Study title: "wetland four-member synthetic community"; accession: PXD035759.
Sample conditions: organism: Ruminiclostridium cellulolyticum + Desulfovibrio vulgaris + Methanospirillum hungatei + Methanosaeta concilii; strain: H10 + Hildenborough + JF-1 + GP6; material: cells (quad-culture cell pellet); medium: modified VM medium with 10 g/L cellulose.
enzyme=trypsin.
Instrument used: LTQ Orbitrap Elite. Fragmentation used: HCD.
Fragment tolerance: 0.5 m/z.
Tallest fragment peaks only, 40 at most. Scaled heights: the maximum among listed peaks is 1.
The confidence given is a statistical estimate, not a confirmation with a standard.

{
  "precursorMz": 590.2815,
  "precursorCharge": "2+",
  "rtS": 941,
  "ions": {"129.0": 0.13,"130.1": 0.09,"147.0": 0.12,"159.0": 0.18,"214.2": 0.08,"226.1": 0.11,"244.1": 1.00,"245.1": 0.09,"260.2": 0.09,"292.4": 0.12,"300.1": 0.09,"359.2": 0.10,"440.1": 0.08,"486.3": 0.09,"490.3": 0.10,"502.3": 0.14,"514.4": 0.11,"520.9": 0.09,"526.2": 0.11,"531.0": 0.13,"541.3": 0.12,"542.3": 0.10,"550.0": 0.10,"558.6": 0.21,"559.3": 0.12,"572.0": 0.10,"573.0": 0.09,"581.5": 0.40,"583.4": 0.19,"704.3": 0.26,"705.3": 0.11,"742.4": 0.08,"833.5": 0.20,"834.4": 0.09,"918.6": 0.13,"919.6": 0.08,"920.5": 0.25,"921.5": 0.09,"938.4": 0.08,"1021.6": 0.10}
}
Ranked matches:
#1 TGTSETIMDPK - high
Precursor error: -0.4 ppm; Share of listed intensity explained: 58%; Source protein: Penicillin-binding protein transpeptidase (Ccel_0478, B8I6G8); Protein's organism: Ruminiclostridium cellulolyticum; Precursor neutral mass: 1178.548 Da; Order not shown by the fragments: T1-G2, T6-I7
Peak assignments: {"y2": 244.1, "prec-H2O 2+": 581.5, "y6": 704.3, "y8": 920.5, "y7": 833.5, "b2": 159.0, "y1-H2O": 129.0, "b6-H2O": 559.3, "y1": 147.0, "y2-H2O": 226.1, "y6 13C": 705.3, "y9": 1021.6, "y4": 490.3, "y3": 359.2, "b3": 260.2, "y8 13C": 921.5, "y7 13C": 834.4}